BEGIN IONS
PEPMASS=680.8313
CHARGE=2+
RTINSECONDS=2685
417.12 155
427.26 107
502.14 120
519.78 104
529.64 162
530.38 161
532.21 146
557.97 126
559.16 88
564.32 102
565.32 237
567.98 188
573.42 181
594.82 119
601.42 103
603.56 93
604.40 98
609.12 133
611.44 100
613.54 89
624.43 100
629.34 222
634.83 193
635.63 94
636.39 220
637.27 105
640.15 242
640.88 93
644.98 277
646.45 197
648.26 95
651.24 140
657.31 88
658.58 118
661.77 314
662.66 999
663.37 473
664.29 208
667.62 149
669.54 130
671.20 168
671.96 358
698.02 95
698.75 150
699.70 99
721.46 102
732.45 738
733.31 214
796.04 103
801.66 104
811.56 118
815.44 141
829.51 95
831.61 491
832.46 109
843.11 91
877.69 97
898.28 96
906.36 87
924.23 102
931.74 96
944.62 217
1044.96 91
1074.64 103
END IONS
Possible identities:
- TGEEIVAEDIER, very high, 99%
PTMs: none | Theoretical neutral mass: 1359.6518 Da | Precursor error: -2.7 ppm | Bond coverage: 3 of 11 | Source protein: Radical SAM additional 4Fe4S-binding SPASM domain-containing protein (SAMN02745229_01309, A0A1M5XTA0) | Position in protein: 374-385 | Taxon: Butyrivibrio fibrisolvens | Residues the ladder does not order: T1-I5, A7-E8, D9-R12
Labelled peaks:
417.12 → b4 or y3
530.38 → b5
532.21 → y4
611.44 → b6-18
629.34 → b6
671.96 → p-18^2+
732.45 → y6
733.31 → y6 isotope
811.56 → b8-18
829.51 → b8
831.61 → y7
832.46 → y7 isotope
944.62 → y8 or b9

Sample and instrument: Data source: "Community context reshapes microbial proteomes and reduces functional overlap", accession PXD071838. Proteolytic enzyme: trypsin. The data were collected using CID fragmentation. Low-resolution MS/MS; allow 0.5 m/z on fragment masses.